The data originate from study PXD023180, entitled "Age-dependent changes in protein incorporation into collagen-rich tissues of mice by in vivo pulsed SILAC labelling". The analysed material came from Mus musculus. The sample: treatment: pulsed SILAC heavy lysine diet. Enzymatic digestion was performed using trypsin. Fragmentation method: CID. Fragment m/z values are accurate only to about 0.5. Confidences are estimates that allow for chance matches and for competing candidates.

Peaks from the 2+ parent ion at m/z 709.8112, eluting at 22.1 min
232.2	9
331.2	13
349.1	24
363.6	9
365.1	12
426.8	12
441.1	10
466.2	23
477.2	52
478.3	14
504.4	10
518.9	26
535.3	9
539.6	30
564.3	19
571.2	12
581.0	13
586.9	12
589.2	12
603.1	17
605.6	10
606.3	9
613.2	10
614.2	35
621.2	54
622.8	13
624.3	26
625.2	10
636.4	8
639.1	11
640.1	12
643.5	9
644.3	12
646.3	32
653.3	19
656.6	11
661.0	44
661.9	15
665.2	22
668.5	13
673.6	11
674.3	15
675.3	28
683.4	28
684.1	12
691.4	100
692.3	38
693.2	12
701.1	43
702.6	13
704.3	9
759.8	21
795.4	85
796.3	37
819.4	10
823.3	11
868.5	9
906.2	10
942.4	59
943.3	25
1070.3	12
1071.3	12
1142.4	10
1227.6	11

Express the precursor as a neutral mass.
Evaluating 2 × (m/z − 1.00728) gives 1417.608 Da.

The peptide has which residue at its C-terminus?
Arginine, R.

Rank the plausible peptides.
SSSSQFSSGSQSSR (0.99)

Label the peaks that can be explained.
795.4 [y8], 942.4 [y9 or b10], 621.2 [y6], 477.2 [y4 or b5], 701.1 [precursor-H2O²⁺], 796.3 [y8 isotope], 624.3 [b6], 349.1 [b4 or y3], 564.3 [y5], 622.8 [y12²⁺], 331.2 [y3-H2O or b4-H2O], 1070.3 [b11 or y10], 1227.6 [y12-NH3 or b13-NH3], 625.2 [b6 isotope]

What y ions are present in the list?
y5, y6, y8 and y12.